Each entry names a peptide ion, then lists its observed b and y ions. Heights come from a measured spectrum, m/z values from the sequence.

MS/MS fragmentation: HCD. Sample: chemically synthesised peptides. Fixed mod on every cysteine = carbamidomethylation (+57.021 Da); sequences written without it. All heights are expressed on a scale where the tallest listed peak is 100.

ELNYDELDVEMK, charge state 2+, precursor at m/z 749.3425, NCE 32
> 147.113 48 = y1
> 243.134 38 = b2
> 278.153 52 = y2
> 357.177 27 = b3
> 407.196 38 = y3
> 506.264 40 = y4
> 621.291 53 = y5
> 734.375 46 = y6
> 863.418 53 = y7
> 978.445 100 = y8
> 1141.508 52 = y9
> 1255.551 45 = y10

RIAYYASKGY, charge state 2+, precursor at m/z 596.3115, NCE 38
> 182.081 28 = y1
> 239.103 18 = y2
> 270.192 5 = b2
> 341.230 11 = b3
> 367.198 22 = y3
> 454.230 4 = y4
> 504.293 57 = b4
> 505.775 31 = b9^2
> 667.356 90 = b5
> 738.393 95 = b6
> 825.425 100 = b7
> 953.520 29 = b8

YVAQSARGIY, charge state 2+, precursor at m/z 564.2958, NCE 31
> 182.081 7 = y1
> 263.139 33 = b2
> 334.176 6 = b3
> 388.706 2 = b7^2
> 397.711 1 = y7^2
> 417.217 2 = b8^2
> 508.288 3 = y4
> 579.325 6 = y5
> 666.357 27 = y6
> 776.405 2 = b7
> 794.416 22 = y7
> 833.426 5 = b8
> 865.453 100 = y8
> 946.510 5 = b9
> 964.521 9 = y9

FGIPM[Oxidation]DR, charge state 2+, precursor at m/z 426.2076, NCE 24
> 175.119 2 = y1
> 205.097 15 = b2
> 267.621 25 = y4^2
> 318.181 5 = b3
> 324.163 5 = y5^2
> 437.181 2 = y3
> 534.234 100 = y4
> 647.318 4 = y5
> 704.340 12 = y6

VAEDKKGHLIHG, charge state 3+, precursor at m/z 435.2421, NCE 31
> 171.113 24 = b2
> 213.098 71 = y2
> 288.666 3 = y5^2
> 317.177 2 = y6^2
> 326.182 12 = y3
> 381.224 3 = y7^2
> 433.230 1 = b8^2
> 439.266 7 = y4
> 445.272 25 = y8^2
> 489.772 3 = b9^2
> 502.785 25 = y9^2
> 546.314 2 = b10^2
> 567.307 37 = y10^2
> 576.325 5 = y5
> 602.825 100 = y11^2
> 633.347 17 = y6
> 761.442 14 = y7
> 889.537 2 = y8
> 1004.564 2 = y9

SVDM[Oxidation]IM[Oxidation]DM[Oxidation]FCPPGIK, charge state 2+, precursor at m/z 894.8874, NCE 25
> 147.113 7 = y1
> 187.108 2 = b2
> 260.197 2 = y2
> 302.135 6 = b3
> 317.218 4 = y3
> 414.271 13 = y4
> 449.170 15 = b4
> 511.324 100 = y5
> 562.254 9 = b5
> 614.264 2 = y10^2
> 670.806 6 = y11^2
> 671.354 15 = y6
> 709.290 5 = b6
> 744.324 8 = y12^2
> 801.837 19 = y13^2
> 818.423 10 = y7
> 824.316 3 = b7
> 965.458 6 = y8
> 971.352 3 = b8
> 1080.485 18 = y9
> 1118.420 4 = b9
> 1227.521 26 = y10
> 1278.451 18 = b10
> 1340.605 9 = y11
> 1602.667 2 = y13
> 1642.662 2 = b14

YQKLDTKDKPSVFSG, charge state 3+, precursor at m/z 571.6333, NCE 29
> 163.071 100 = y2
> 292.129 62 = b2
> 310.140 21 = y3
> 375.195 1 = b6^2
> 420.224 7 = b3
> 439.243 6 = b7^2
> 482.759 5 = y9^2
> 496.756 3 = b8^2
> 533.282 64 = y10^2
> 560.803 5 = b9^2
> 590.796 2 = y11^2
> 593.293 9 = y6
> 647.338 7 = y12^2
> 648.335 58 = b5
> 652.846 4 = b11^2
> 702.380 34 = b12^2
> 711.385 38 = y13^2
> 721.388 3 = y7
> 749.383 4 = b6
> 775.415 6 = y14^2
> 775.914 35 = b13^2
> 819.430 3 = b14^2
> 836.415 14 = y8
> 964.510 1 = y9
> 992.505 1 = b8
> 1180.584 1 = y11

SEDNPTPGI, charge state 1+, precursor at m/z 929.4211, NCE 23
> 286.176 18 = y3
> 446.152 11 = b4
> 484.277 33 = y5
> 543.205 5 = b5
> 598.320 3 = y6
> 644.252 100 = b6
> 713.346 2 = y7
> 741.305 2 = b7
> 798.326 5 = b8

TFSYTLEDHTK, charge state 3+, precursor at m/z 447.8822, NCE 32
> 147.113 11 = y1
> 193.113 4 = y3^2
> 248.160 20 = y2
> 249.123 34 = b2
> 250.627 2 = y4^2
> 315.148 2 = y5^2
> 336.155 5 = b3
> 371.690 7 = y6^2
> 385.219 42 = y3
> 422.214 12 = y7^2
> 499.219 2 = b4
> 500.246 33 = y4
> 503.746 7 = y8^2
> 547.262 5 = y9^2
> 600.266 2 = b5
> 620.796 1 = y10^2
> 629.289 78 = y5
> 742.373 62 = y6
> 842.393 1 = b7
> 843.421 100 = y7
> 1006.484 8 = y8
> 1093.516 5 = y9

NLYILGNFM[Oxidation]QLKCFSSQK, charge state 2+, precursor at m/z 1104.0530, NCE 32
> 147.113 3 = y1
> 228.134 38 = b2
> 275.171 4 = y2
> 362.203 10 = y3
> 391.198 100 = b3
> 449.235 15 = y4
> 504.282 35 = b4
> 596.304 9 = y5
> 617.366 7 = b5
> 674.387 2 = b6
> 756.334 23 = y6
> 767.363 2 = y12^2
> 795.874 6 = y13^2
> 852.416 10 = y14^2
> 884.429 15 = y7
> 908.958 7 = y15^2
> 935.499 5 = b8
> 990.490 6 = y16^2
> 997.514 7 = y8
> 1125.572 5 = y9
> 1210.593 1 = b10
> 1272.608 4 = y10
> 1323.677 1 = b11
> 1419.676 3 = y11
> 1533.719 3 = y12
> 1590.740 9 = y13
> 1703.824 3 = y14